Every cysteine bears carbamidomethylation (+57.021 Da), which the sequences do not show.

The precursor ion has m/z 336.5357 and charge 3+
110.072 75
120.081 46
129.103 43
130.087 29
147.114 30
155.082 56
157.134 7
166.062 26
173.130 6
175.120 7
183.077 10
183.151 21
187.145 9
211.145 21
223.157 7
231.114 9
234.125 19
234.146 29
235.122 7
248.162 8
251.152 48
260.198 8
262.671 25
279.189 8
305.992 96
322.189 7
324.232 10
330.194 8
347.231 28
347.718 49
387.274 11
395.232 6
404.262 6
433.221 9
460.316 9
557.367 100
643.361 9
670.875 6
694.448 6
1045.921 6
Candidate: EAIHPLLSK [high]
Modifications: none
Monoisotopic mass: 1006.5811 Da
Precursor error: +4.1 ppm
Intensity explained: 60%
From protein: Cap-specific mRNA (nucleoside-2'-O-)-methyltransferase 2 (CMTR2, Q8IYT2)
Protein positions: 324-332
Fragment matches: y5 (557.367); imm H (110.072); y6++ (347.718); int IH (251.152); y1-H2O (129.103); y1 (147.114); y1-NH3 (130.087); y2 (234.146); y3 (347.231); int PL-CO (183.151); int PL (211.145); b2-H2O (183.077); int PLL (324.232); y4 (460.316); b4-H2O (433.221); b6-H2O (643.361); y5++ (279.189); int IH-CO (223.157); int AIH (322.189); int HP (235.122); y7++ (404.262)

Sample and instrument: The sample derives from Homo sapiens. The peptides result from digestion with trypsin. Fragmentation was done with HCD.